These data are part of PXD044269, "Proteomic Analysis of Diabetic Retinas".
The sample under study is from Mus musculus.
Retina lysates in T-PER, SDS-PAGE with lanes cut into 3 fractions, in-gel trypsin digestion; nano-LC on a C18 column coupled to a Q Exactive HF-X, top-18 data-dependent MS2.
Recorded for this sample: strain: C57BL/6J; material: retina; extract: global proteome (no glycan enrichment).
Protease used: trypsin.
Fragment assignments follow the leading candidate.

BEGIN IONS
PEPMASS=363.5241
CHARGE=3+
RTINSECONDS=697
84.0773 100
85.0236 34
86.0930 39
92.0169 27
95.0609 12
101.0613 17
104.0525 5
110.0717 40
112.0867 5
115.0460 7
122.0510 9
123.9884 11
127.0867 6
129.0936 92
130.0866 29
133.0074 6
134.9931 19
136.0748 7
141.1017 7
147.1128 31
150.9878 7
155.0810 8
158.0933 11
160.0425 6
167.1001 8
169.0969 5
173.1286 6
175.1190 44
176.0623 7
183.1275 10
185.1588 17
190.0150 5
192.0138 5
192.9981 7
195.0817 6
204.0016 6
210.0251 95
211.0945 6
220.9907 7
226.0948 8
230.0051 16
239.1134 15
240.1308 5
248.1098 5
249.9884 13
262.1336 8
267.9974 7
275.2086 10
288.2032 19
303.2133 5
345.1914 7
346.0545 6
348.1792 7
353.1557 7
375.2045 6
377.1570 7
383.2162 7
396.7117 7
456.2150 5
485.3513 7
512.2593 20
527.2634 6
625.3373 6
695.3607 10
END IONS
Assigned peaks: [(110.07, "imm. H"), (112.09, "imm. R-NH3"), (158.09, "y1-NH3"), (175.12, "y1"), (348.18, "y7²⁺"), (396.71, "y8²⁺"), (527.26, "y5"), (695.36, "y7")]
Assignment: GAAPPPAASGHR [0.90]
Modifications: none; Chemical formula: C46H73N17O14; Calculated monoisotopic mass: 1087.5523 Da; Mass error: -1.7 ppm; Bonds covered: 4 of 11; From protein: Microtubule-associated protein 1A (Map1a, Q9QYR6); Species: Mus musculus; Observed mass: 1087.550 Da; Order not fixed by the main ion series: G1-P4, P6-A7, A8-H11